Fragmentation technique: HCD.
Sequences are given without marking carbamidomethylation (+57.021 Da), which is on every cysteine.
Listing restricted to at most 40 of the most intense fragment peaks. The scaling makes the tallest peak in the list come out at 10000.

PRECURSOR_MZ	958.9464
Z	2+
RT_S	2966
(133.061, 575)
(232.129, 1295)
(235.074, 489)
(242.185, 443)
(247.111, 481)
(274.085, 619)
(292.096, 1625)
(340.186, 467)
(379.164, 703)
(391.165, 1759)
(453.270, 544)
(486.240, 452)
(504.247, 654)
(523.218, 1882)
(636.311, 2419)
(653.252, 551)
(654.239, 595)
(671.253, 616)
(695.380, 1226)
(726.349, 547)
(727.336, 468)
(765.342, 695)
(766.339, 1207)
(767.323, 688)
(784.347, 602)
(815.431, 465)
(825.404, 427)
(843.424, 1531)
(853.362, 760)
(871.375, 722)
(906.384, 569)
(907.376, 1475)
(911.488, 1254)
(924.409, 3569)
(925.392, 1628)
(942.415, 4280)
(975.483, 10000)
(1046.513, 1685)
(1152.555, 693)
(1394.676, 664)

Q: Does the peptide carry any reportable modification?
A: Yes, report oxidation on M17.

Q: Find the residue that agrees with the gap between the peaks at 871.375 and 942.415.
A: The residue matching the gap of 71.040 is alanine (A), residue mass 71.037.

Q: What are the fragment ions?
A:
| m/z | ion |
|---|---|
| 133.06 | y1 |
| 232.13 | y2 |
| 379.16 | y3 |
| 523.22 | y5 |
| 636.31 | y6 |
| 765.34 | y7 |
| 975.48 | y9 |
| 1046.51 | y10 |
| 671.25 | b7 |
| 784.35 | b8 |
| 871.38 | b9 |
| 942.42 | b10 |
| 1152.56 | b12 |
| 1394.68 | b14 |
| 911.49 | y9-CH4SO |
| 653.25 | b7-H2O |
| 654.24 | b7-NH3 |
| 766.34 | b8-H2O |
| 767.32 | b8-NH3 |
| 853.36 | b9-H2O |
| 924.41 | b10-H2O |
| 925.39 | b10-NH3 |
| 235.07 | internal-SM[+15.9949] |
| 247.11 | internal-M[+15.9949]V |
| 274.09 | internal-GSM[+15.9949]-H2O |
| 292.10 | internal-GSM[+15.9949] |
| 340.19 | internal-PLE |
| 391.17 | internal-GSM[+15.9949]V |
| 453.27 | internal-PLEL |

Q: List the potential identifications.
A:
  GPSENGELSAPLELGSM[+15.9949]VN, 99%

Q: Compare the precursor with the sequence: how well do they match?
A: With a calculated m/z of 958.9489, the error comes to -2.6 ppm.

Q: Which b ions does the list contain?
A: b7, b8, b9, b10, b12 and b14.